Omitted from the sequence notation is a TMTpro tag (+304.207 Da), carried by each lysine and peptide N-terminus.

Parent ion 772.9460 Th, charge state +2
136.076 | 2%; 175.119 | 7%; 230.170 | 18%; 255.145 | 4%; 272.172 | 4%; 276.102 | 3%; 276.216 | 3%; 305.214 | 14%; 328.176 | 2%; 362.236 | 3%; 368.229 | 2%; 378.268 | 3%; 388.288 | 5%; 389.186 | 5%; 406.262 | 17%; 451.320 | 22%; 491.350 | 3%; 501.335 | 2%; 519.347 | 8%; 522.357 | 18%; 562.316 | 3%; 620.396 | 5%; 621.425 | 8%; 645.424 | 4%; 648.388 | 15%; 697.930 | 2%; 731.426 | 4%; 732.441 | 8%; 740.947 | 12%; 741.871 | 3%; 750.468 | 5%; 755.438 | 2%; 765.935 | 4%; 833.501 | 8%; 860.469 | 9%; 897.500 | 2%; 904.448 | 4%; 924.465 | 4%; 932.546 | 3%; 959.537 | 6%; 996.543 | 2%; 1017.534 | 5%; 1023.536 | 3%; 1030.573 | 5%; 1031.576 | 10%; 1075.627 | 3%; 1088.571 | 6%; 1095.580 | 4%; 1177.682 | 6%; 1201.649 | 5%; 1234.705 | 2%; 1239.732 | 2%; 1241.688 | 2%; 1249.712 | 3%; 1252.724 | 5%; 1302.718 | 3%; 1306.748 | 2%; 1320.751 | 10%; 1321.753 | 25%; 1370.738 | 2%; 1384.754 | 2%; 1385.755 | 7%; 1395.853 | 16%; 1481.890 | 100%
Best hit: TLEM[+15.9949]EVAK (prob. 99%)
PTMs: oxidation on M4; Molecular formula: C55[13C]14H119N11[15N]4O21S; Calculated mass: 1543.8777 Da; Bonds covered: 7 of 7; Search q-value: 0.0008; From protein: Plasmalemma vesicle-associated protein (Plvap, Q91VC4); Residues: 166-173; Measured neutral mass: 1543.877 Da; Residues whose order the peaks leave open: none
Interpreted peaks:
* 451.320 = y1
* 522.357 = y2
* 406.262 = b1
* 648.388 = b3
* 305.214 = tag ion
* 740.947 = precursor-CH4SO²⁺
* 860.469 = b5-CH4SO
* 621.425 = y3
* 519.347 = b2
* 833.501 = y5-CH4SO
* 959.537 = b6-CH4SO
* 750.468 = y4
* 1030.573 = b7-CH4SO
* 620.396 = a3
* 924.465 = b5
* 731.426 = b4-CH4SO
* 1023.536 = b6
* 1075.627 = y7-CH4SO
* 378.268 = a1
* 491.350 = a2
* 501.335 = b2-H2O
* 897.500 = y5

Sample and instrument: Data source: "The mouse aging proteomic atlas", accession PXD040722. The biological material was derived from Mus musculus. Recorded for this sample: strain: C57BL/6J; genotype: wild type; mixed in run: ages 6, 15, 24 and 30 months. Protein digestion was performed with trypsin. The mass spectrometer used for acquisition was Orbitrap Fusion Lumos.